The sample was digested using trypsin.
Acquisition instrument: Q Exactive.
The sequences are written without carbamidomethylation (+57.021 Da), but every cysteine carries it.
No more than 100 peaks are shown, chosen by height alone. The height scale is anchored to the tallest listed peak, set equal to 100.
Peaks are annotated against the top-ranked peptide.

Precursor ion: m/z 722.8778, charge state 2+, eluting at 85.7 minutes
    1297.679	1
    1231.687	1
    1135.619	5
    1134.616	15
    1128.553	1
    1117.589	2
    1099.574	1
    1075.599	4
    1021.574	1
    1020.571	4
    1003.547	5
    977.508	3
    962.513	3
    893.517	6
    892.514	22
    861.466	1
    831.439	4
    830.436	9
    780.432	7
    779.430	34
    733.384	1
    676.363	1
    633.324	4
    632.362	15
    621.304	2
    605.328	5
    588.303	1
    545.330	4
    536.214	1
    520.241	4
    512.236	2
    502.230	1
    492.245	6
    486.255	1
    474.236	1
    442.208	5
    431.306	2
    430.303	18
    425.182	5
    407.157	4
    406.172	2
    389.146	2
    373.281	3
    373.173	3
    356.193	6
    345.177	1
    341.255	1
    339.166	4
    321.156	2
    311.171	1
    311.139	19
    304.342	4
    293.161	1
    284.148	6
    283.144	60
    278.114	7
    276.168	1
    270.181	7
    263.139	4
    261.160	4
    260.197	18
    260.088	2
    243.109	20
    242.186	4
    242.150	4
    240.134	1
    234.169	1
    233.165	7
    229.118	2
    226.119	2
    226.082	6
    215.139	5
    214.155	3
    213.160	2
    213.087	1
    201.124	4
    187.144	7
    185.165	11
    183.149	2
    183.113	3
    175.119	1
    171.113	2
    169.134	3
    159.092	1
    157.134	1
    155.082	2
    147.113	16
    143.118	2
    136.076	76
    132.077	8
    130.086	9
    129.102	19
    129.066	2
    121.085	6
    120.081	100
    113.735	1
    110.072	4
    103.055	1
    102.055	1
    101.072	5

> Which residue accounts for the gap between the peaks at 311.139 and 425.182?
Difference 114.043, in line with asparagine (N) (residue mass 114.043).

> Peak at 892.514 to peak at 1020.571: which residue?
The peaks are 128.057 apart, matching glutamine (Q) with residue mass 128.059.

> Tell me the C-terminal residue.
Lysine (K)

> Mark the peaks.
147.113 -> y1, 260.197 -> y2, 373.281 -> y3, 430.303 -> y4, 545.330 -> y5, 632.362 -> y6, 779.430 -> y7, 892.514 -> y8, 1020.571 -> y9, 1134.616 -> y10, 1297.679 -> y11, 311.139 -> b2, 425.182 -> b3, 129.102 -> y1-H2O, 130.086 -> y1-NH3, 242.186 -> y2-H2O, 1003.547 -> y9-NH3, 1117.589 -> y10-NH3, 536.214 -> b4-NH3, 283.144 -> a2, 143.118 -> internal GI-CO, 171.113 -> internal GI, 214.155 -> internal QL-CO, 233.165 -> internal LF-CO, 242.150 -> internal QL, 243.109 -> internal NQ, 260.088 -> internal SDG, 261.160 -> internal LF, 278.114 -> internal YN, 356.193 -> internal NQL, 373.173 -> internal SDGI, 406.172 -> internal YNQ, 407.157 -> internal FSDG, 101.072 -> Imm-Q, 120.081 -> Imm-F, 136.076 -> Imm-Y, 121.085 -> Imm-F 13C, 234.169 -> internal LF-CO 13C, 284.148 -> a2 13C, 431.306 -> y4 13C, 780.432 -> y7 13C, 893.517 -> y8 13C, 1021.574 -> y9 13C, 1135.619 -> y10 13C

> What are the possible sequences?
FYNQLFSDGILK - 99%